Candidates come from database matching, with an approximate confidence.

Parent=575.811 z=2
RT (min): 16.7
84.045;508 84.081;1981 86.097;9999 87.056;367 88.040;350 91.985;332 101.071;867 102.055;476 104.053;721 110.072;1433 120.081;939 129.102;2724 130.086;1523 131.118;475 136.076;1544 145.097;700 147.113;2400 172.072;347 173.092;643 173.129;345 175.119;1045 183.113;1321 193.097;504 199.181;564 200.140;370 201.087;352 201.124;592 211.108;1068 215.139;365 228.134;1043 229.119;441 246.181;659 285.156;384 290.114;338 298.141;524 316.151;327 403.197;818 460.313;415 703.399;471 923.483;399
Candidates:
  LNGYQDTLVK - 0.99
Chemical formula: C51H83N13O17 | Monoisotopic mass: 1149.6030 Da | Matched intensity: 68% | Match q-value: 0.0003 | Source protein: Valine--tRNA ligase (valS, A0ABR9Z8G5) | Organism: Vibrio anguillarum | Precursor neutral mass: 1149.607 Da
Explained peaks: imm(Q-17) 84.045 | imm(K-17) 84.081 | imm(L/I) 86.097 | imm(N) 87.056 | imm(D) 88.040 | imm(Q) 101.071 | y1-18 129.102 | y1-17 130.086 | imm(Y) 136.076 | y1 147.113 | internal-NG 172.072 | a2 200.140 | b2-17 211.108 | internal-TL 215.139 | b2 228.134 | y2 246.181 | b3 285.156 | y4 460.313 | y6 703.399 | y8 923.483

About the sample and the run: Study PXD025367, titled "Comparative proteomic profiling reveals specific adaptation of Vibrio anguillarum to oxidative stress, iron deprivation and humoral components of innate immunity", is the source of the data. Source organism: Vibrio anguillarum. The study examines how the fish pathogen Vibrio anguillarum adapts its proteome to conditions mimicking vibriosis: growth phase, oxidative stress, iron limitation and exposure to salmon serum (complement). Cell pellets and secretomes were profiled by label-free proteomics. Digest: trypsin. Instrument: Q Exactive, HCD.